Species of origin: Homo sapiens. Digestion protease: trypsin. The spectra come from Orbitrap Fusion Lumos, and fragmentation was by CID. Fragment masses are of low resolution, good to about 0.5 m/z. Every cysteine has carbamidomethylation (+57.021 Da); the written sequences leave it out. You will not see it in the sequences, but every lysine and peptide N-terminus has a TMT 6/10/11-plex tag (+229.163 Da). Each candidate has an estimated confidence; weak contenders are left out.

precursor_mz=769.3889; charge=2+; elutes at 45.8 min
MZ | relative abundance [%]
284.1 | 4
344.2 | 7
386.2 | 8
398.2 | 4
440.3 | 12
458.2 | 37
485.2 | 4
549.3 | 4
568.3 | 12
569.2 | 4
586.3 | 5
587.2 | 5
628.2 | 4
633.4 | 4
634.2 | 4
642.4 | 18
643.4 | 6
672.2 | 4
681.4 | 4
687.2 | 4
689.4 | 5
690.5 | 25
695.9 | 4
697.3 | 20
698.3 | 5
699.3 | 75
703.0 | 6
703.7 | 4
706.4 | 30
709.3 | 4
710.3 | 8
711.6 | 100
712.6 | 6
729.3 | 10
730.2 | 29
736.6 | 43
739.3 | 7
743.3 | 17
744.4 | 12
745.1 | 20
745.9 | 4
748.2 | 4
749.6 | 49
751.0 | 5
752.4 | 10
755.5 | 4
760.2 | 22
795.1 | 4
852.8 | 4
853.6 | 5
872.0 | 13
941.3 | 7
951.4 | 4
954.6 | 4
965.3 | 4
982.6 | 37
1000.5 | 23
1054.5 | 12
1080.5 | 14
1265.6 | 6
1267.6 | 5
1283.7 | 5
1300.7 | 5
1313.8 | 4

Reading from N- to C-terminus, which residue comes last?
R, arginine.

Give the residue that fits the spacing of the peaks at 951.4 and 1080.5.
Measured gap 129.1 versus residue mass 129.0: a match to glutamate (E).

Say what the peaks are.
ion	m/z
y(3)	458.2
b(7)-98	982.6
parent-18^2	760.2
b(4)-98	697.3
y(6)	743.3
b(7)	1080.5
b(3)-98	568.3
y(9)-98	1054.5
b(1)	386.2
y(8)-98	941.3
b(9)-98	1265.6
y(4)	587.2
b(4)-98 isotope	698.3
b(6)	951.4
b(9)-98^2	633.4

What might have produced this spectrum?
* RLS(+79.97)EGVEPWR | high, 99%